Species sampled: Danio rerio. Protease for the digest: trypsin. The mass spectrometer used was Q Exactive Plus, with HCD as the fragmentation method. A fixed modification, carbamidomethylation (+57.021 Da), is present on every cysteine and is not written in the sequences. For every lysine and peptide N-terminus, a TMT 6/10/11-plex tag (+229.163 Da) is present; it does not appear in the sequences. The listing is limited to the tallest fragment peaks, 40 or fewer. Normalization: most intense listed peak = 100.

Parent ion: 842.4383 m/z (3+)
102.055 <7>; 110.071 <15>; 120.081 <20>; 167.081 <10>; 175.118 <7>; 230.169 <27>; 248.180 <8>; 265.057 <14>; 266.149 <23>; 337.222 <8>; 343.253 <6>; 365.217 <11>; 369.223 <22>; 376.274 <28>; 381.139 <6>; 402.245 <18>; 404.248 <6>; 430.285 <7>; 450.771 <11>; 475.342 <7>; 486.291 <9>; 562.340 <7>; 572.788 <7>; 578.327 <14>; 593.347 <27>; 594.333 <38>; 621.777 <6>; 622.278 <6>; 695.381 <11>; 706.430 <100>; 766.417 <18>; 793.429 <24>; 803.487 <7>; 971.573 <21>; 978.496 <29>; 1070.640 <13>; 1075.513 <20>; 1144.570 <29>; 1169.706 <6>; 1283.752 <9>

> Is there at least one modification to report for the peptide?
Yes, it bears phosphorylation on S12.

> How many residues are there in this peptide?
Peptide length = 21 residues.

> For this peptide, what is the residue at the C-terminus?
That is arginine (R).

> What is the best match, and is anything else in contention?
LSYLPPAVVNPS(+79.97)PDATPQPPR
How sure: almost certain, 99%

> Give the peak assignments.
y1 at 175.118 | tag ion at 230.169 | PS(+79.97) internal at 265.057 | PPA internal at 266.149 | b1 at 343.253 | PPAV internal at 365.217 | y3 at 369.223 | b2 at 430.285 | y11-H3PO4^2 at 572.788 | PPAVVN internal at 578.327 | b3 at 593.347 | y5 at 594.333 | y11^2 at 621.777 | y11^2 iso1 at 622.278 | y6 at 695.381 | b4 at 706.430 | y7 at 766.417 | b5 at 803.487 | b7 at 971.573 | y9 at 978.496 | b8 at 1070.640 | y11-H3PO4 at 1144.570 | b9 at 1169.706 | b10 at 1283.752

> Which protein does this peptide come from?
Sphingosine kinase 2 (sphk2, A0AC58HJW8), residues 372 to 392.

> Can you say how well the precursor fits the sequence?
The m/z calculates to 842.4383, so the error is 0.0 ppm.

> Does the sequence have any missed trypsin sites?
Missed sites: 0.